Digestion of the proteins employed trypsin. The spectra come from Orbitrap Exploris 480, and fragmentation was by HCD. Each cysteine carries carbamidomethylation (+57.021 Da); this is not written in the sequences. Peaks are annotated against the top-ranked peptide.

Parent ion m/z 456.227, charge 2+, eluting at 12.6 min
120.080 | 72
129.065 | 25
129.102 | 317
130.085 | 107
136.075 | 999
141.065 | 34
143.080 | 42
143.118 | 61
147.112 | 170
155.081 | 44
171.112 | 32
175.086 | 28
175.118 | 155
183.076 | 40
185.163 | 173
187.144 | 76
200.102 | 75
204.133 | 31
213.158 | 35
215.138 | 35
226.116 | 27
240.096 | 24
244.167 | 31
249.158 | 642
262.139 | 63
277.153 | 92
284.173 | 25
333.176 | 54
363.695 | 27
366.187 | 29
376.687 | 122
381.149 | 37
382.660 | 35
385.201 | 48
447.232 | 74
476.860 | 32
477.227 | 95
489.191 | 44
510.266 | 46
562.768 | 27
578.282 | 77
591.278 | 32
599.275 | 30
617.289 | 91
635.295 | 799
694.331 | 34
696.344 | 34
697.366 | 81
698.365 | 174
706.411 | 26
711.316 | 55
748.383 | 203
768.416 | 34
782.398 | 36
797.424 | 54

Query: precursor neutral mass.
By the relation M = (m/z − 1.00728) × 2, M is 910.439 Da.

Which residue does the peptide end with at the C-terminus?
It is lysine (K).

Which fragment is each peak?
147.112	y1+
262.139	y2+
333.176	y3+
477.227	y5+
578.282	y6+
635.295	y7+
748.383	y8+
277.153	b2+
129.102	y1-H2O+
130.085	y1-NH3+
617.289	y7-H2O+
249.158	a2+
143.118	internal LG-CO
171.112	internal LG
136.075	immonium Y

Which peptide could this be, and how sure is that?
YLGTGSADK (0.99)